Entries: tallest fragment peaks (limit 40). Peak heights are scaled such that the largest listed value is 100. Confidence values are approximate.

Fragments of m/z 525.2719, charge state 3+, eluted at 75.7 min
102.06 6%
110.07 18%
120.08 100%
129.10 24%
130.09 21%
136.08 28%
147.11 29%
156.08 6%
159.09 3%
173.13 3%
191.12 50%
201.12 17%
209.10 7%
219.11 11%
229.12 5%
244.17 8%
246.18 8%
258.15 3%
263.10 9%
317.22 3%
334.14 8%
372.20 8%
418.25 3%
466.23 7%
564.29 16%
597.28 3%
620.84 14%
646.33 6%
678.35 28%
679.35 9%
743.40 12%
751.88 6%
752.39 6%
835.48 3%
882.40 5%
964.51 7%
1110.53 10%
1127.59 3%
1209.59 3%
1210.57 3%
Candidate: AFDLYEQRYAAVK 0.99
PTMs: none
Formula: C73H108N18O21
Calculated mass: 1572.7936 Da
Matched intensity: 78%
From protein: Serine/threonine-protein kinase tousled-like 1 (TLK1, Q9UKI8)
Measured neutral mass: 1572.794 Da
Order not fixed by the main ion series: Q7-A10
Explained peaks:
102.06 6% (imm. E)
110.07 18% (?)
120.08 100% (imm. F)
129.10 24% (y1-H2O)
130.09 21% (y1-NH3)
136.08 28% (imm. Y)
147.11 29% (y1)
156.08 6% (?)
159.09 3% (?)
173.13 3% (?)
191.12 50% (a2)
201.12 17% (int DL-CO)
209.10 7% (?)
219.11 11% (b2)
229.12 5% (int DL)
244.17 8% (?)
246.18 8% (y2)
258.15 3% (?)
263.10 9% (int FD)
317.22 3% (y3)
334.14 8% (b3)
372.20 8% (?)
418.25 3% (y7 2+)
466.23 7% (?)
564.29 16% (y9 2+)
597.28 3% (?)
620.84 14% (y10 2+)
646.33 6% (?)
678.35 28% (y11 2+)
679.35 9% (?)
743.40 12% (?)
751.88 6% (y12 2+)
752.39 6% (y12 2+ isotope)
835.48 3% (y7)
882.40 5% (?)
964.51 7% (y8)
1110.53 10% (?)
1127.59 3% (y9)
1209.59 3% (?)
1210.57 3% (?)

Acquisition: Taxonomy: Homo sapiens. Conditions of this sample: method: Q Exactive, LC-MS/MS. Protease for the digest: trypsin. The peptide ions were fragmented by HCD.